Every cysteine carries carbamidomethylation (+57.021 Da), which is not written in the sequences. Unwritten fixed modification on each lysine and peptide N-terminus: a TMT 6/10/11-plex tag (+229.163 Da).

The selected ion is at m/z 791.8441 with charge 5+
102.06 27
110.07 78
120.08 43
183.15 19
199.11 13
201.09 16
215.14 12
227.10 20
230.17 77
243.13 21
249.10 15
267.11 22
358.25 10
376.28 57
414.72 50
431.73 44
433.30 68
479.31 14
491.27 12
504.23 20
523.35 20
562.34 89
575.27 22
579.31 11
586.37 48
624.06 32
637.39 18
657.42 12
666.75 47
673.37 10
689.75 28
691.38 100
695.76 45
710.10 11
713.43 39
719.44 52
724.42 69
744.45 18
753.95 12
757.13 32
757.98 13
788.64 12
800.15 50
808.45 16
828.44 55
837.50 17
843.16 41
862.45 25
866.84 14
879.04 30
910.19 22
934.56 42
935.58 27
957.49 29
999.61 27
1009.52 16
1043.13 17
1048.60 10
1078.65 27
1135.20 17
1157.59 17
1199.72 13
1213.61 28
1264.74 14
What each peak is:
ion	m/z
y1	376.28
y2	433.30
y3	562.34
y4	691.38
y5	828.44
y5++	414.72
y6	957.49
y8++	579.31
b2++	358.25
b4++	479.31
b7++	757.98
b9++	879.04
b9+++	586.37
b10+++	624.06
b11++	999.61
b11+++	666.75
b12++	1043.13
b12+++	695.76
b13++	1078.65
b13+++	719.44
b14++	1135.20
b14+++	757.13
b15++	1199.72
b15+++	800.15
b16+++	843.16
b17+++	866.84
y4-H2O	673.37
internal-EA	201.09
internal-LE-CO	215.14
internal-LE	243.13
internal-EH-H2O	249.10
internal-EH	267.11
imm(E)	102.06
imm(H)	110.07
intact tag	230.17
Shortlist:
- KQLEAEKLELQSALEEAEASLEHEEGK, secure, 99%
Mods: only the fixed ones | Calculated monoisotopic mass: 3954.1609 Da | Precursor error: +5.9 ppm | Bond coverage: 19 of 26 | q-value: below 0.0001 | Protein match: Myosin-7 (Myh7, Q91Z83) | Location: 1531-1557 | Species: Mus musculus | Residues the ladder does not order: K1-Q2, L3-E4, A5-K7, L8-E9, E18-A19, S20-L21

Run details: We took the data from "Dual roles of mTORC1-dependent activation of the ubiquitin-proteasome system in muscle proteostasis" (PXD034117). The sample comes from Mus musculus. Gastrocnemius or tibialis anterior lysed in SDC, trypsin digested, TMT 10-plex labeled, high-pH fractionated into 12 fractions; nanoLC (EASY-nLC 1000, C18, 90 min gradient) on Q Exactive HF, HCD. Experimental condition: material: skeletal muscle. The proteins had been digested by trypsin. The instrument was Q Exactive HF.